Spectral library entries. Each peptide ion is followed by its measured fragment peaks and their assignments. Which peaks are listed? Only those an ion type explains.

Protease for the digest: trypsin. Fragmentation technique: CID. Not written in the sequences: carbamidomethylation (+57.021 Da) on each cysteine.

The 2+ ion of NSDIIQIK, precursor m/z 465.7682
(86.095 50) <imm. L/I>
(147.112 39) <y1>
(202.083 100) <b2>
(260.198 18) <y2>
(299.096 8) <b3-H2O>
(307.712 31) <y5 2+>
(316.147 15) <int. SDI>
(342.203 7) <int. DII>
(371.227 25) <y3-NH3>
(399.733 59) <y7-H2O 2+>
(413.163 23) <b4-NH3>
(456.760 41) <prec-H2O 2+>
(501.335 63) <y4>
(614.417 8) <y5>
(729.445 18) <y6>
(816.481 20) <y7>
Conf.: 90%

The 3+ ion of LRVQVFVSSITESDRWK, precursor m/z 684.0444
(72.080 71) <imm. V>
(74.060 39) <y1 2+>
(86.095 100) <imm. L/I>
(120.080 71) <imm. F>
(461.225 25) <y7 2+>
(556.334 21) <b10-H2O 2+>
(596.391 42) <b5>
(615.866 36) <b11 2+>
(691.356 52) <y5>
(723.898 36) <b13 2+>
(743.457 28) <b6>
(820.395 38) <y6>
(842.531 16) <b7>
(921.441 25) <y7>
(1121.542 15) <y9>
Conf.: 99%

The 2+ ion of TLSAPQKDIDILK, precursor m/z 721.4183
(86.095 63) <imm. L/I>
(129.102 100) <y1-H2O>
(147.112 55) <y1>
(187.145 63) <a2>
(215.141 91) <b2>
(260.198 59) <y2>
(302.173 53) <b3>
(373.280 22) <y3>
(488.303 60) <y4>
(535.313 49) <y9 2+>
(570.829 30) <y10 2+>
(591.829 18) <b11 2+>
(601.387 44) <y5>
(726.406 38) <b7>
(1227.690 24) <y11>
(1228.692 32) <y11 M+1>
(1295.726 39) <b12>
Conf.: 99%